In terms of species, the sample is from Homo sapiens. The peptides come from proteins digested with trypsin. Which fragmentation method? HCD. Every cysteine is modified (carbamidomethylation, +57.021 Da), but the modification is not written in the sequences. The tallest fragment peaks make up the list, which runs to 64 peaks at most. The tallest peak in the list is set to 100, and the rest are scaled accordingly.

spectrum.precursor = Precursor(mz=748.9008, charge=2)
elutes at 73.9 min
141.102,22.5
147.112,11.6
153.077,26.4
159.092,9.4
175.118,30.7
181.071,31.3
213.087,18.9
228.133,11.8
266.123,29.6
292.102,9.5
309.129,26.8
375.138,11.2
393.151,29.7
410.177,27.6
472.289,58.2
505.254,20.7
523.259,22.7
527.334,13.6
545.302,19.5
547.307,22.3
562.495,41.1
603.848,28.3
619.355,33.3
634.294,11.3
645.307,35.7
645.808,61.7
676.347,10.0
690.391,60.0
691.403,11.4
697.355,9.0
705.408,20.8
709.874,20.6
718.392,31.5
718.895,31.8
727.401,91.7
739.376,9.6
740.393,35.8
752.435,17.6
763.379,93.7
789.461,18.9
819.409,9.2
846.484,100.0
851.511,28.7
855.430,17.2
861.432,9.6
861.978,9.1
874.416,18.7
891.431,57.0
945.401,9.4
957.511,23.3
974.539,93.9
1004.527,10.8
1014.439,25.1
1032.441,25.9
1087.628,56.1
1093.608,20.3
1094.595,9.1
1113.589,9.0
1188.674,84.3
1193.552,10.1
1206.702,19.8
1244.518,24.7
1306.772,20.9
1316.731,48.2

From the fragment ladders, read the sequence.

A neutral mass of 1495.787 Da follows from the precursor at m/z 748.9008 with charge 2+.

y ions in order from the C-terminus, measured from water plus a proton (19.018):
y1 175.118: +156.100 = R
y? 472.289: +297.171 = a gap of unknown composition
y? 619.355: +147.066 = F
y? 690.391: +71.036 = A
y? 789.461: +99.070 = V
y? 846.484: +57.023 = G
y? 974.539: +128.055 = Q
y? 1087.628: +113.089 = L/I
y? 1188.674: +101.046 = T
y? 1316.731: +128.057 = Q
From the final y ion to the whole peptide (MH+): 180.06 = H with the terminal +43.01

From a start of one proton (1.007), the b ions read from the N-terminal end:
b1 181.071: +180.064 = H with the terminal +43.01
b2 309.129: +128.058 = Q
b3 410.177: +101.048 = T
b4 523.259: +113.082 = L/I

Putting the steps together: (+43.01)-HQTLQGVAF[297.171]R. This is not a full sequence. L = Leu or Ile.

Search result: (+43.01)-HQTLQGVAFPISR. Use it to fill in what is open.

PIS accounts for the 297.171 gap (calc. 297.169).
The peptide's calculated mass is 1495.790 Da.

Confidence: 0.99
Explained peaks:
153.077 → a1
175.118 → y1
181.071 → b1
228.133 → int GVA
292.102 → b2-NH3
309.129 → b2
393.151 → b3-NH3
410.177 → b3
472.289 → y4
505.254 → b4-H2O
523.259 → b4
619.355 → y5
634.294 → b5-NH3
690.391 → y6
740.393 → prec-NH3²⁺
789.461 → y7
846.484 → y8
957.511 → y9-NH3
974.539 → y9
1087.628 → y10
1188.674 → y11
1316.731 → y12